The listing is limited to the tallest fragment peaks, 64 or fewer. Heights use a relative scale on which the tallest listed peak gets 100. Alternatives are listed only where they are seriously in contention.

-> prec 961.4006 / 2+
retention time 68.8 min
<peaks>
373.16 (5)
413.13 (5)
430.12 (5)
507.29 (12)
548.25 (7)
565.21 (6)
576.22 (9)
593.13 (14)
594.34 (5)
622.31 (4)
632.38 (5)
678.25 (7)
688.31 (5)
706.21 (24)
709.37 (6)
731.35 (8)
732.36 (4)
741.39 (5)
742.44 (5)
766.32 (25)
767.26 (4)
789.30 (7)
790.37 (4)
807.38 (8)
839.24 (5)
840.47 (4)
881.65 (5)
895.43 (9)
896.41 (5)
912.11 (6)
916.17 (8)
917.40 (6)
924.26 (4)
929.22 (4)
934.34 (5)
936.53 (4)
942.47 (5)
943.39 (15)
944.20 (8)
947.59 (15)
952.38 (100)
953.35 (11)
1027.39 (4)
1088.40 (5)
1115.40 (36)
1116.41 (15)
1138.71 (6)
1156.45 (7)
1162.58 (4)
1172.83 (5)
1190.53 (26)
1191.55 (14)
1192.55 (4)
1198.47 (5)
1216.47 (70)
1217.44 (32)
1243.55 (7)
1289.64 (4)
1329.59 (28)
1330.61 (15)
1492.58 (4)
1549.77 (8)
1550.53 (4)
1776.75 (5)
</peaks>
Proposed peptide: C[Carbamidomethyl]PDGYITYGEGSDTC[Carbamidomethyl]VK
How sure: confident
Other candidates: none in contention
PTMs: carbamidomethylation on C1 and carbamidomethylation on C15
Monoisotopic mass: 1920.7870 Da
Cleavages seen: 11 of 16
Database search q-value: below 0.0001
Peak labels: b3+ = 373.16; b4+ = 430.12; y4+ = 507.29; a5+ = 565.21; b5-NH3+ = 576.22; b5+ = 593.13; y5+ = 622.31; a6+ = 678.25; b6-H2O+ = 688.31; b6+ = 706.21; y6+ = 709.37; y7+ = 766.32; y7+ isotope = 767.26; b7-H2O+ = 789.30; b7-H2O+ isotope = 790.37; b7+ = 807.38; y16++ = 881.65; y8+ = 895.43; y8+ isotope = 896.41; y9-H2O+ = 934.34; a8+ = 942.47; b9+ = 1027.39; y10+ = 1115.40; y10+ isotope = 1116.41; b10+ = 1156.45; y11-H2O+ = 1198.47; y11+ = 1216.47; y11+ isotope = 1217.44; y12+ = 1329.59; y12+ isotope = 1330.61; y13+ = 1492.58; y14+ = 1549.77

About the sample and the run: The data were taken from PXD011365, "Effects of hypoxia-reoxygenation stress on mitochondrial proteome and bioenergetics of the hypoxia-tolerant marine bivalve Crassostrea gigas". Sample: Magallana gigas. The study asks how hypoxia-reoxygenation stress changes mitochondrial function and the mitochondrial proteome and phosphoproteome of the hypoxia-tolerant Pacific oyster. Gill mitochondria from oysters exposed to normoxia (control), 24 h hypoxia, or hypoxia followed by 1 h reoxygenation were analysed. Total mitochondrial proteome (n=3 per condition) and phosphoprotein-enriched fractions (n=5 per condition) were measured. The sample: material: gill mitochondria; extract: phosphoprotein-enriched mitochondrial proteins. For digestion, trypsin was used. Fragmentation = CID. Fragment m/z values are accurate only to about 0.5.